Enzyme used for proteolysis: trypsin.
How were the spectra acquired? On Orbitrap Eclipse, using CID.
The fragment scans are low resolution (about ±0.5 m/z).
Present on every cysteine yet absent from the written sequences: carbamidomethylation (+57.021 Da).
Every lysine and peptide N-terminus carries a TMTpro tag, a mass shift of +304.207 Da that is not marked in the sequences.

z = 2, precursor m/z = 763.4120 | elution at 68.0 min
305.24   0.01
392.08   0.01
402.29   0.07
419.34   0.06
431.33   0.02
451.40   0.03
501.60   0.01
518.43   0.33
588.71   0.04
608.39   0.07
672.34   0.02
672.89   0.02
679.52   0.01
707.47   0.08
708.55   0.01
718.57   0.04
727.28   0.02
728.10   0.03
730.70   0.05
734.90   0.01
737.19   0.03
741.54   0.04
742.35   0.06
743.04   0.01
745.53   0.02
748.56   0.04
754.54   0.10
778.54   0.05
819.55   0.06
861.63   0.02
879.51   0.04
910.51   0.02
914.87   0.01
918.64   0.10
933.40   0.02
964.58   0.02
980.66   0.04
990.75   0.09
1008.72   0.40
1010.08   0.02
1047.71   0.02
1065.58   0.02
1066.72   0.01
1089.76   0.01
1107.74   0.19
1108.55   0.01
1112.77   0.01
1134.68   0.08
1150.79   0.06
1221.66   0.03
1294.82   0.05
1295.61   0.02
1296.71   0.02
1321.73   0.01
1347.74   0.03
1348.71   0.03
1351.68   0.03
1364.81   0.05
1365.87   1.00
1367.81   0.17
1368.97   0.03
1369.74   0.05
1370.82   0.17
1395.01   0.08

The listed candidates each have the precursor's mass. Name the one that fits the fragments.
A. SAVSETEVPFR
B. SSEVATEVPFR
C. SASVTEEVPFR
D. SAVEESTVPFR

B - SSEVATEVPFR. Matched b and y ions per candidate: 11 for A, 15 for B, 8 for C and 8 for D.

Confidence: secure, 99%
Annotated peaks: y3-NH3 (402.29), y3 (419.34), a2 (451.40), y4 (518.43), b3 (608.39), b4 (707.47), b4 isotope (708.55), y6 (748.56), prec-H2O++ (754.54), b5 (778.54), y7 (819.55), b6-H2O (861.63), b6 (879.51), y8 (918.64), a7 (980.66), b7-H2O (990.75), b7 (1008.72), y9 (1047.71), b8 (1107.74), b8 isotope (1108.55), y10 (1134.68), b10 (1351.68)